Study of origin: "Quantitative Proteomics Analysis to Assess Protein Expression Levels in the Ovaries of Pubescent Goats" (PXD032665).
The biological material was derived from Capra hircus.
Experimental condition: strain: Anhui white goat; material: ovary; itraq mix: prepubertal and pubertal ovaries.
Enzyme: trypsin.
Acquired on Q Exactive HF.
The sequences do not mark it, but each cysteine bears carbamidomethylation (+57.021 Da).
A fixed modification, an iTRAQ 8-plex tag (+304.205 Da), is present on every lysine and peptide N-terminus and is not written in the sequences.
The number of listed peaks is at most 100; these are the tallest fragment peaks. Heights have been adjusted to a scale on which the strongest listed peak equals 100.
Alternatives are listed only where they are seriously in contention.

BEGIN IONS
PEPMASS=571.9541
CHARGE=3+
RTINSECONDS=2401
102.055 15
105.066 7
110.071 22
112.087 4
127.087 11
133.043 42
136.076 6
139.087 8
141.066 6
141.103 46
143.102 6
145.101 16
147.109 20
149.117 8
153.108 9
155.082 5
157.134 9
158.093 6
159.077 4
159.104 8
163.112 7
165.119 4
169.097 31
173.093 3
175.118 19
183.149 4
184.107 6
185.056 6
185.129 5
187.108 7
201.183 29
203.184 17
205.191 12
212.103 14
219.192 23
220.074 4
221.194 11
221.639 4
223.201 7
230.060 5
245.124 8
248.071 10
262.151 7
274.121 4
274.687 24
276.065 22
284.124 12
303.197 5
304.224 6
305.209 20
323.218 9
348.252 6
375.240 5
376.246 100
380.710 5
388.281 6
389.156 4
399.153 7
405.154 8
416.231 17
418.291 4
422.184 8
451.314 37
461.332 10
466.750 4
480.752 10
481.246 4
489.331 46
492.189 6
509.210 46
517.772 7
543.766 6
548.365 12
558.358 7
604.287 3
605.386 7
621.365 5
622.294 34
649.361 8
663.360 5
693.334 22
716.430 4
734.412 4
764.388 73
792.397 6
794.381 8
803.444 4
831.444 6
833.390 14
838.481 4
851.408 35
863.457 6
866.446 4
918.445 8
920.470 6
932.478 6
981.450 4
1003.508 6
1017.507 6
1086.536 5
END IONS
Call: ALCDVGTAISCSR (confident)
PTMs: only the fixed ones; Mass error: -5.1 ppm; Explained intensity: 44%; Bond coverage: 12 of 12; Observed mass: 1712.840 Da; Order not fixed by the main ion series: none
Peak annotations:
m/z 112.087: immonium R-NH3
m/z 133.043: immonium C(cam)
m/z 158.093: y1-NH3
m/z 175.118: y1
m/z 245.124: y2-NH3
m/z 262.151: y2
m/z 305.209: tag ion
m/z 348.252: a1
m/z 376.246: b1
m/z 405.154: y3-NH3
m/z 422.184: y3
m/z 461.332: a2
m/z 489.331: b2
m/z 492.189: y4-NH3
m/z 509.210: y4
m/z 604.287: y5-H2O
m/z 621.365: a3
m/z 622.294: y5
m/z 649.361: b3
m/z 693.334: y6
m/z 764.388: b4
m/z 794.381: y7
m/z 833.390: y8-H2O
m/z 851.408: y8
m/z 863.457: b5
m/z 920.470: b6
m/z 1003.508: b7-H2O